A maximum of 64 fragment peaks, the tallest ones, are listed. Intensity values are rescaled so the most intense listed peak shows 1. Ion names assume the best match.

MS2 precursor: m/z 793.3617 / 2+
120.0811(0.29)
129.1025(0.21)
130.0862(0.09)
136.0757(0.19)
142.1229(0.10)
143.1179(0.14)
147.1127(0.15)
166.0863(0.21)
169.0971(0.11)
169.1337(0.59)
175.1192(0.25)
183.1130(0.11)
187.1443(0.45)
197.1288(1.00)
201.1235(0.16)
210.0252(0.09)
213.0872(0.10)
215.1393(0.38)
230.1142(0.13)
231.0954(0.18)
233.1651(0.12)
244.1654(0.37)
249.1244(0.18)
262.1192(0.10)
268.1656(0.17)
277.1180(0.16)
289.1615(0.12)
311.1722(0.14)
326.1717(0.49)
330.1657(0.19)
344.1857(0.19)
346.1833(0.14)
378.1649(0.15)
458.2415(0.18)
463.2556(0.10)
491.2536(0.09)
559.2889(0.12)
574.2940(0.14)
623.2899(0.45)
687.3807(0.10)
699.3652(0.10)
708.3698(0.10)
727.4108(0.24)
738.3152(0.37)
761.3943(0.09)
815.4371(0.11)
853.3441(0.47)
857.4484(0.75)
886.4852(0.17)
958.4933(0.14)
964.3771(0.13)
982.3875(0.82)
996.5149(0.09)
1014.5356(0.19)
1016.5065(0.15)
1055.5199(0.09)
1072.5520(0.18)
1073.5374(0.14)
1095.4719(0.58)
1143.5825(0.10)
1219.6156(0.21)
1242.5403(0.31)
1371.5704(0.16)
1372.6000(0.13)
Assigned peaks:
b2-H2O 197.1288
y8 982.3875
y9 1095.4719
b3-H2O 326.1717
y7 853.3441
a2 187.1443
y5 623.2899
b2 215.1393
y6 738.3152
y10 1242.5403
imm. F 120.0811
y1 175.1192
imm. Y 136.0757
b3 344.1857
internal EF-CO 249.1244
y11 1371.5704
internal EF 277.1180
internal TEF 378.1649
y3 346.1833
y8-H2O 964.3771
y2 289.1615
a4 463.2556
b4 491.2536
Interpretation: LTEFLEDDYNGNR
How sure: 99%
Modified residues: none | Error: +2.0 ppm | Protein: ACT domain-containing protein (PANT1444_LOCUS19853, A0A7S0I2V6) | Location: 615-627 | Neutral mass: 1584.709 Da | Order not shown by the fragments: L1-T2, Y9-N10
Likely also present: GIPVFNTPGANANSVK, charge 2, m/z 793.42; its peaks: y1 147.1127, b3 268.1656, y9 857.4484, y10 958.4933, y12 1219.6156

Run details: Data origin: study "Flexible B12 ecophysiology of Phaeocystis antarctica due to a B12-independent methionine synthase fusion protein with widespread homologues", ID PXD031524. Sample source (organism): Phaeocystis antarctica. The digest was prepared with trypsin. Run on Q Exactive.